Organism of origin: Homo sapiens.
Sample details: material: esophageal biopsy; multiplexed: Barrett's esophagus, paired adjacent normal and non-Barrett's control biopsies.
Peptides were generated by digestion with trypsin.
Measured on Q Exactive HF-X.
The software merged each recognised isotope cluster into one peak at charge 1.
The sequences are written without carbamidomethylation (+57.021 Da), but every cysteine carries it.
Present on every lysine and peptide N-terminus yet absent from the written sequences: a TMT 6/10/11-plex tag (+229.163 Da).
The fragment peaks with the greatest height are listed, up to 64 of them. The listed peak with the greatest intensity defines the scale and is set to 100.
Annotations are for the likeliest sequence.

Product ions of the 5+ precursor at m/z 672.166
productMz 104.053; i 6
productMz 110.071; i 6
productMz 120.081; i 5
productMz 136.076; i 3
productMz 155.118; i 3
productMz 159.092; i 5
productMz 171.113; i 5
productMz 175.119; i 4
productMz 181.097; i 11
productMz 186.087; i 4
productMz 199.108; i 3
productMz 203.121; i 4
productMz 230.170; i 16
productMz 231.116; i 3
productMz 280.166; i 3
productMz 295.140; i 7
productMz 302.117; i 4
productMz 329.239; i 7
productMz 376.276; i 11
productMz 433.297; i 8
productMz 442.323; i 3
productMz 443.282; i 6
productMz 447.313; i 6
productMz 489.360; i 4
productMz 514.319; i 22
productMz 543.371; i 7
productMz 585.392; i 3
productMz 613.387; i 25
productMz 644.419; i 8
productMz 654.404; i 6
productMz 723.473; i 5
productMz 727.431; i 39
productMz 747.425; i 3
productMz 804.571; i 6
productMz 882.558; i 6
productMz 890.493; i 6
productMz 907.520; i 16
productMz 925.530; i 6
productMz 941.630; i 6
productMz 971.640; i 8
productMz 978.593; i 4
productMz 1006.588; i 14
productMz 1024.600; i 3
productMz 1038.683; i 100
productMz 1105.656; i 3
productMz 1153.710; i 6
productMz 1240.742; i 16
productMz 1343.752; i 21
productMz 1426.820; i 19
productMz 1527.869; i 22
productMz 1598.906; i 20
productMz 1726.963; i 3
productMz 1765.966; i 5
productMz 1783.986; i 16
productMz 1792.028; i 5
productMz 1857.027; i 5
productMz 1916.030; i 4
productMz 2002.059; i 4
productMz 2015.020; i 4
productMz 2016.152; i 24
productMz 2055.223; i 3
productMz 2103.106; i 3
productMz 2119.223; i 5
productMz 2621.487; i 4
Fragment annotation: 376.28: y1, 447.31: y2, 804.57: y3, 941.63: y4, 1038.68: y5, 1153.71: y6, 1240.74: y7, 1426.82: y8, 1527.87: y9, 1598.91: y10, 1726.96: y11, 1783.99: y12, 2002.06: y14, 2103.11: y15, 329.24: b1, 443.28: b2, 514.32: b3, 613.39: b4, 727.43: b5, 925.53: b7, 1024.60: b8, 1765.97: y12-H2O, 907.52: b7-H2O, 1006.59: b8-H2O, 1105.66: b9-H2O, 585.39: a4, 171.11: int AV, 181.10: int PT-H2O, 186.09: int NA, 199.11: int PT, 203.12: int VM-CO, 231.12: int VM, 104.05: imm(M), 110.07: imm(H), 159.09: imm(W), 230.17: tag ion
Interpretation: VNAVNPTVVMTSMGQATWSDPHKAK
Probability correct: 99%
Chemical formula: C139[13C]12H245N36[15N]3O42S2; Calculated mass: 3355.7989 Da; Explained intensity: 72%; Bond coverage: 21 of 24; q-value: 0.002; Observed mass: 3355.794 Da; Residues the ladder does not order: P6-T7, V9-M10, S12-M13